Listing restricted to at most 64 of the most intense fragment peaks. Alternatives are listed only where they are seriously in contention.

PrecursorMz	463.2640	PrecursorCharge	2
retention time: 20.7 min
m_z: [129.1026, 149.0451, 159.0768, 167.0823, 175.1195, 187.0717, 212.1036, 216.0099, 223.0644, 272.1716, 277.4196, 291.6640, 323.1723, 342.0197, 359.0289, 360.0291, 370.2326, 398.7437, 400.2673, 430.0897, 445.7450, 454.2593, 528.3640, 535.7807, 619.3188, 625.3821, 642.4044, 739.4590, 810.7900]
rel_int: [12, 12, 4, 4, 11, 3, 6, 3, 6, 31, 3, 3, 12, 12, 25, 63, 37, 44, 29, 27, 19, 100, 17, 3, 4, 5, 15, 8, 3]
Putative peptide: EGPNKKPR 0.99
Modifications: none | Elemental formula: C39H68N14O12 | Monoisotopic mass: 924.5141 Da | Precursor mass error: -0.7 ppm | Bonds covered: 7 of 7 | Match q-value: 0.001 | Protein: Splicing factor, proline- and glutamine-rich (SFPQ, P23246) | Residues: 699-706 | Protein's organism: Homo sapiens | Observed mass: 924.513 Da | Termini: one end was not made by the enzyme | Stretches of unproven order: none
Interpreted peaks:
| m/z | ion |
|---|---|
| 175.1195 | y1 |
| 272.1716 | y2 |
| 400.2673 | y3 |
| 528.3640 | y4 |
| 642.4044 | y5 |
| 739.4590 | y6 |
| 370.2326 | y6++ |
| 398.7437 | y7++ |
| 187.0717 | b2 |
| 625.3821 | y5-NH3 |
| 159.0768 | a2 |
| 454.2593 | precursor-H2O++ |
| 212.1036 | int PN |

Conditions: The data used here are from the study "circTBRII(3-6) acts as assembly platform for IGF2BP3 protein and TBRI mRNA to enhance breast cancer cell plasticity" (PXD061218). Sample source (organism): Homo sapiens. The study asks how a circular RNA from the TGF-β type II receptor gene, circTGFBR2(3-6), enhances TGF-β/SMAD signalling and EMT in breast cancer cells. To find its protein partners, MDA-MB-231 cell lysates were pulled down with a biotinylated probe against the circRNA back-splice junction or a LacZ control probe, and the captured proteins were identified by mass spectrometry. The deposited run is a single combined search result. Sample conditions: strain: MDA-MB-231; material: cell lysate; extract: RNA pull-down with biotinylated antisense probe, on-bead tryptic digest. Proteolytic enzyme: trypsin. Measured on Orbitrap Exploris 480 (HCD).